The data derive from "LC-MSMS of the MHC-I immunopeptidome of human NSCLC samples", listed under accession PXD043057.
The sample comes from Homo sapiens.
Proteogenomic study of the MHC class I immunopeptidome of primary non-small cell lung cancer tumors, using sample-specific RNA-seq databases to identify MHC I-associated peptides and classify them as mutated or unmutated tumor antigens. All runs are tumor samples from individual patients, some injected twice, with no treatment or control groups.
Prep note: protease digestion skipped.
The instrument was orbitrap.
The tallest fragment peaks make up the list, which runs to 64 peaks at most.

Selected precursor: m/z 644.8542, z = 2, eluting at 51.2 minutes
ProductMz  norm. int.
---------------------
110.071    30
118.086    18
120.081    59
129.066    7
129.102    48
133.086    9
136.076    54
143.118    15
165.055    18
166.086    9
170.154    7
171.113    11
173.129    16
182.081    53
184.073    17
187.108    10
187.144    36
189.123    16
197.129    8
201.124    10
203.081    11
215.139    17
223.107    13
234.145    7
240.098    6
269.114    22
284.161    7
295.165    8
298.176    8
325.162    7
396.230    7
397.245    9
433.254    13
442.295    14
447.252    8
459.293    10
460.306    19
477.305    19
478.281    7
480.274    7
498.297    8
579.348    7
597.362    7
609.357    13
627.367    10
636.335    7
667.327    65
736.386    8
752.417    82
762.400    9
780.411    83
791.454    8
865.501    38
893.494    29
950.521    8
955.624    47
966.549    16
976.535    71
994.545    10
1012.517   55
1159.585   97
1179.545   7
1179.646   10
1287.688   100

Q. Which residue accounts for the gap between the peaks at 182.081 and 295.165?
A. Gap of 113.084 observed, consistent with residue mass 113.084 for leucine or isoleucine (L/I).

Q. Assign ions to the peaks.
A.
110.071	immonium H
136.076	immonium Y
182.081	y1
295.165	y2
325.162	b6-H2O++
447.252	b8++
636.335	parent-NH3++
667.327	b6
752.417	a7
762.400	b7-H2O
780.411	b7
865.501	a8
893.494	b8
966.549	a9
976.535	b9-H2O
994.545	b9

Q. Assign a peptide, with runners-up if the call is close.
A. GQHRSTIITLY
Reliability: confident
Alternatives: none

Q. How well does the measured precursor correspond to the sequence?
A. Error in ppm: +0.2 (calculated m/z 644.8540).

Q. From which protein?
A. Equilibrative nucleobase transporter 1 (SLC43A3, Q8NBI5), residues 152 to 162.

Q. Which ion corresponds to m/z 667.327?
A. The ion at m/z 667.327 is b6, corresponding to the first 6 residues (GQHRST), charge 1+.